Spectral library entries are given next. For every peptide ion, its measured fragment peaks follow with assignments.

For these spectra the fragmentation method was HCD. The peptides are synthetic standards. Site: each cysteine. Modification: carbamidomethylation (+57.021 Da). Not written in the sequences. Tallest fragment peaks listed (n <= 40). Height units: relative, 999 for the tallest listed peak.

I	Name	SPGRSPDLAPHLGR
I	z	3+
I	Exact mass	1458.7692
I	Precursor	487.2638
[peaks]
110.071	106 = imm. H
120.081	455
129.103	159
140.071	96
147.113	111
158.093	133 = y1-NH3
166.087	325
175.119	99 = y1
186.088	82
201.124	110
235.120	130 = int(PH)
241.646	294 = y4 2+
244.166	111
251.151	80 = int(HL)
277.130	167
290.172	911 = y5 2+
305.650	103
341.218	152
345.224	192 = y3
349.168	154 = b7 2+
391.711	168
397.712	91
405.713	144 = b8 2+
458.252	113 = y13 3+
478.251	88
482.286	267 = y4
511.188	105
579.336	999 = y5
624.275	90
633.298	215
638.350	114 = y12 2+
650.375	111 = y6
697.321	496 = b7
698.335	118
792.336	103
809.353	312
810.418	217 = b8
834.442	96
853.446	92
881.446	339 = b9
Confidence in the match: very strong, 99%

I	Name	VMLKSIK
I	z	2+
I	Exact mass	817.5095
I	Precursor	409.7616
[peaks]
110.097	57
129.102	771 = y1-H2O
130.086	196 = y1-NH3
147.113	345 = y1
155.118	999
158.100	34
172.116	40
173.129	107 = int(SI-CO)
180.113	41
197.165	39
198.124	54 = int(KS-H2O)
201.123	51 = int(SI)
203.121	753 = a2
216.134	38 = int(KS)
217.137	187 = int(ML-CO)
231.116	164 = b2
242.186	267 = y2-H2O
244.129	39
245.132	57 = int(ML)
260.197	142 = y2
293.196	45
311.208	130
329.218	250 = y3-H2O
339.203	78
347.229	581 = y3
357.213	135
360.227	46 = y6 2+
373.227	67 = int(MLK)
414.307	54
442.248	115
442.305	44 = int(LKSI)
457.313	79 = y4-H2O
460.257	195 = int(MLKS)
475.324	302 = y4
545.347	32
555.331	65
570.398	41 = y5-H2O
573.342	58
588.408	394 = y5
719.448	251 = y6
Confidence in the match: very strong, 99%

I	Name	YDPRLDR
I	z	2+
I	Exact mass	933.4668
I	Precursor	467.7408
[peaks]
112.087	14 = imm. R-NH3
136.076	23 = imm. Y
140.082	12
175.119	87 = y1
237.135	11
254.161	22 = int(PR)
271.656	18 = y4-NH3 2+
280.169	16 = y4 2+
299.172	14
307.685	12
319.691	17 = y5-H2O 2+
320.183	112 = y5-NH3 2+
328.695	999 = y5 2+
403.230	42 = y3
410.288	12
482.272	82 = int(DPRL)
499.300	17
500.284	51
542.305	24 = y4-NH3
639.358	18 = y5-NH3
Confidence in the match: strong, 95%